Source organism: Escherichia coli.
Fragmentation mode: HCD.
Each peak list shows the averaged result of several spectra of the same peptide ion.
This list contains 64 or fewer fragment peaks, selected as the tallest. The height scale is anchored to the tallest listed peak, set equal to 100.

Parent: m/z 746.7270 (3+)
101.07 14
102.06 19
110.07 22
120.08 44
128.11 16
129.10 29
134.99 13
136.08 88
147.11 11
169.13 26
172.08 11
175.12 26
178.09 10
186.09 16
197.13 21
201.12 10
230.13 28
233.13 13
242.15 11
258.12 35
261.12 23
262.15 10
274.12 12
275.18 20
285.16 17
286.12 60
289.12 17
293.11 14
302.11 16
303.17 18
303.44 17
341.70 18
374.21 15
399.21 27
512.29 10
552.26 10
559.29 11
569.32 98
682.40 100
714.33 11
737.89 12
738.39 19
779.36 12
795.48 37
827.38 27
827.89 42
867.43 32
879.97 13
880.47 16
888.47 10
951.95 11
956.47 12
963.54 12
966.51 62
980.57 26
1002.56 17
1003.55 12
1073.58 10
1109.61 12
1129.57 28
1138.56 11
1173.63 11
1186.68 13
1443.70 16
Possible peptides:
- [Acetyl]-LFLGHGAEVYEGQIIGIHSR (firm, 99%)
Modified residues: acetylation on the N-terminus | Intensity explained: 57% | Backbone bonds with an ion: 13 of 19 | Protein match: Large ribosomal subunit assembly factor BipA (bipA, P0DTT0) | Residues: 510-529 | Organism: Escherichia coli | Order taken from the database: L1-F2, L3-A7, G12-Q13
Peaks accounted for: 101.07 = Q immonium; 102.06 = E immonium; 110.07 = H immonium; 120.08 = F immonium; 128.11 = a1+; 136.08 = Y immonium; 175.12 = y1+; 186.09 = int(GQ); 242.15 = int(QI); 262.15 = y2+; 275.18 = a2+; 285.16 = y5++; 293.11 = int(YE); 303.17 = b2+; 341.70 = y6++; 399.21 = y3+; 512.29 = y4+; 569.32 = y5+; 682.40 = y6+; 738.39 = b7+; 795.48 = y7+; 867.43 = b8+; 963.54 = y9-NH3+; 966.51 = b9+; 980.57 = y9+; 1109.61 = y10+; 1129.57 = b10+; 1443.70 = b13+